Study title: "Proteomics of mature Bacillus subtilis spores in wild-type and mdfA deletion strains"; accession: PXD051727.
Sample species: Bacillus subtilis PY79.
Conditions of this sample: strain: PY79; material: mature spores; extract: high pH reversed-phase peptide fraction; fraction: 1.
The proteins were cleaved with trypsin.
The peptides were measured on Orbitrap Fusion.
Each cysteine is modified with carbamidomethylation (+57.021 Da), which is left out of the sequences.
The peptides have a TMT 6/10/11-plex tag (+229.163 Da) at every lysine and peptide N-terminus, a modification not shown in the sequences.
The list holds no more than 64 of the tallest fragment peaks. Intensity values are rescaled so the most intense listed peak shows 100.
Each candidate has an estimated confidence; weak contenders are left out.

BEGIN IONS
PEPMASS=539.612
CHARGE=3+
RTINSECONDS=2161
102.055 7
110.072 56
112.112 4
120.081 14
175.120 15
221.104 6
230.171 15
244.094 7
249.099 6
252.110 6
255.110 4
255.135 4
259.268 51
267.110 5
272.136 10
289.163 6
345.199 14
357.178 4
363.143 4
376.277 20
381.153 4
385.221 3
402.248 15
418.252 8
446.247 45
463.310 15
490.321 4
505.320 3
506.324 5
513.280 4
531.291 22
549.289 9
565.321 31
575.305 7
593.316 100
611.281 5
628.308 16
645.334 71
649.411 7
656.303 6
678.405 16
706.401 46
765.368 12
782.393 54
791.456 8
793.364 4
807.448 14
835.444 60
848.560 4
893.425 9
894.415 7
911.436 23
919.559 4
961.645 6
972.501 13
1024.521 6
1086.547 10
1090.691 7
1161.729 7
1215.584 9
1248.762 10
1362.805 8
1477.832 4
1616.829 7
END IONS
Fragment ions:
y1 175.12
y2 289.16
y3 402.25
y4 531.29
y5 645.33
y6 782.39
y7 911.44
y8 1024.52
b1 345.20
b2 446.25
b3 593.32
b4 706.40
b5 835.44
b6 972.50
b7 1086.55
b8 1215.58
y2-NH3 272.14
y3-NH3 385.22
y4-H2O 513.28
y5-NH3 628.31
y6-NH3 765.37
y7-H2O 893.43
y7-NH3 894.42
b3-H2O 575.31
a2 418.25
a3 565.32
a4 678.41
a5 807.45
precursor 1616.83
NE internal 244.09
EH-H2O internal 249.10
HN internal 252.11
EH internal 267.11
NEI internal 357.18
EHN-H2O internal 363.14
EHN internal 381.15
immonium E 102.06
immonium H 110.07
immonium F 120.08
intact tag 230.17
Shortlist:
1. N[+0.9840]TFIEHNEINR, 99%
Explained intensity: 79%
Taxon: Bacillus subtilis
Precursor neutral mass: 1615.814 Da
Residues the ladder does not order: none